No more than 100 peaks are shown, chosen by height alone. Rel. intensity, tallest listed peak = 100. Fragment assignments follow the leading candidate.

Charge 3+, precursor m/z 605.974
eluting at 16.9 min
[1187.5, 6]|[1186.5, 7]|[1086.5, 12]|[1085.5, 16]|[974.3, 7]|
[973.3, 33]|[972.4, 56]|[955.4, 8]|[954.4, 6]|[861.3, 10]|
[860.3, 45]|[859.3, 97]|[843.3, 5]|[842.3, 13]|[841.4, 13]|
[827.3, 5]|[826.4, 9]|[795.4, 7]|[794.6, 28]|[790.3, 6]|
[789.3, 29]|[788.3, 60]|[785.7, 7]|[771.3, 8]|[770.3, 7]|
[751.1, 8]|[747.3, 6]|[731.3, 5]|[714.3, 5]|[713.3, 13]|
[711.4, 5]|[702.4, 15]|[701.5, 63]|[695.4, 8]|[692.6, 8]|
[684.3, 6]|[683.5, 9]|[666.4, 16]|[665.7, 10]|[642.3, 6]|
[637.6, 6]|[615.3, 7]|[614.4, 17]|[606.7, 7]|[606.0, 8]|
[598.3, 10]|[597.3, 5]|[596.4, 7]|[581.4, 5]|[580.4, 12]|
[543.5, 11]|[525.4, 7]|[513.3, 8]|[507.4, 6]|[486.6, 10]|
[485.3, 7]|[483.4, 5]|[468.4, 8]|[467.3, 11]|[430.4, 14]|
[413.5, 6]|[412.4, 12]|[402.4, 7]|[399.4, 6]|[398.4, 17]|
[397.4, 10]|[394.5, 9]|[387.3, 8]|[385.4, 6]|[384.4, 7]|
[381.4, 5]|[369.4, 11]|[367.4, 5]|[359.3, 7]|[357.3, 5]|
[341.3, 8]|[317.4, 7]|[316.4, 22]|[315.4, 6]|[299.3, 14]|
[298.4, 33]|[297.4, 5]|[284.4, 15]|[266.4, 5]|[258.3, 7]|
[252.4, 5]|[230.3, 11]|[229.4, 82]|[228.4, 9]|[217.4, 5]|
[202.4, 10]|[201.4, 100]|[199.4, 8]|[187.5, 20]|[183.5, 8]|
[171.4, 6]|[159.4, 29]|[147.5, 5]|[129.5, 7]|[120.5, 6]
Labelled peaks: y(2)+ +HK 284.4, y(3)+ +N 398.4, y(4)+ +D 513.3, y(5)+ +T 614.4, y(6)+ +S 701.5, y(7)+ +S 788.3, y(8)++ +A 430.4, y(9)+ +L 972.4, y(12)++ +STL 637.6, y(15)++ +VAG 751.1, y(16)++ +S 794.6, b(2)+ +VE 229.4, b(3)+ +S 316.4, y(5)-H2O+ 596.4, y(6)-H2O+ 683.5, y(7)-NH3+ 771.3, y(14)-H2O++ 692.6, b(3)-H2O+ 298.4, b(4)-H2O+ 397.4, b(6)-H2O+ 525.4, a(2)+ 201.4, a(4)+ 387.3, b(5)+ or y(9)++ 486.6, b(6)+ or y(10)++ 543.5, y(8)+ or y(17)++ 859.3, y(3)+ isotope 399.4, y(5)+ isotope 615.3, y(6)+ isotope 702.4, y(7)+ isotope 789.3, y(9)+ isotope 973.3
Suggested sequence: VESVAGSTLLASSTDNHK
Match confidence: high
Also possible: none in contention
PTMs: none; Chemical formula: C75H126N22O30; Calculated monoisotopic mass: 1814.9010 Da; Intensity explained: 56%; Bonds covered: 11 of 17; Protein match: GEO08380p1 (RPA3, Q9VYW3); Position in protein: 29-46; Organism: Drosophila melanogaster; Measured neutral mass: 1814.900 Da; Order taken from the database: V1-E2, V4-G6, S7-L9, H17-K18

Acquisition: Organisms in this study: Drosophila melanogaster and Homo sapiens. Conditions of this sample: strain: S2. The peptides come from proteins digested with trypsin. The mass spectrometer used for acquisition was Orbitrap Fusion. The fragment scans are low resolution (about ±0.5 m/z).